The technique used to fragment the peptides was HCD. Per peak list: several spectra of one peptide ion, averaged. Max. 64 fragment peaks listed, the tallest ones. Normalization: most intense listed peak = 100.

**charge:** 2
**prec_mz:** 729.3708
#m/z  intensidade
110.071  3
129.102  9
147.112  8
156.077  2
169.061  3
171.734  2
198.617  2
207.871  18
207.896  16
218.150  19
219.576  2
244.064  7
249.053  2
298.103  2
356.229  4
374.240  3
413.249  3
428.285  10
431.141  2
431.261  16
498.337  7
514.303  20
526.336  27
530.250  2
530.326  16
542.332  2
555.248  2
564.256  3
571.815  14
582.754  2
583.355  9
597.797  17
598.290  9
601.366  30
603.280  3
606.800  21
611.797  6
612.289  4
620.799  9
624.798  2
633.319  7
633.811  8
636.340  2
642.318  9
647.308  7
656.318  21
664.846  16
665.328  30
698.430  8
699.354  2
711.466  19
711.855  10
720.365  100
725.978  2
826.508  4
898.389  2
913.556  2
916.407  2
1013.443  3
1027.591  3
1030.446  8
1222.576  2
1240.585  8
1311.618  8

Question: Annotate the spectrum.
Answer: 147.112 [y(1) +K], 218.150 [y(2) +A], 428.285 [y(4) +PI], 542.332 [y(5) +N], 698.430 [y(6) +R], 913.556 [y(8) +SK], 1027.591 [y(9) +N], 514.303 [y(9)++], 571.815 [y(10)++ +D], 636.340 [y(11)++ +E], 664.846 [y(12)++ +G], 431.141 [b(4)], 916.407 [b(8)], 1030.446 [b(9) +N], 564.256 [b(10)++ +P], 1240.585 [b(11) +I], 620.799 [b(11)++], 1311.618 [b(12) +A], 656.318 [b(12)++], 129.102 [y(1)-H2O], 169.061 [b(2)-H2O], 298.103 [b(3)-H2O], 898.389 [b(8)-H2O], 555.248 [b(10)-H2O++], 1222.576 [b(11)-H2O], 611.797 [b(11)-H2O++], 612.289 [b(11)-NH3++], 647.308 [b(12)-H2O++], 720.365 [precursor-H2O++]

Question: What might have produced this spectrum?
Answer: EGEDNSKRNPIAK
Match confidence: confident
Alternatives: none in contention

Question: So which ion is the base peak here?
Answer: The ion precursor-H2O++ accounts for m/z 720.365: the whole peptide after loss of water.

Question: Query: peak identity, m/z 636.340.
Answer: The signal at m/z 636.340 corresponds to y(11)++, namely the last 11 residues (EDNSKRNPIAK), charge 2+.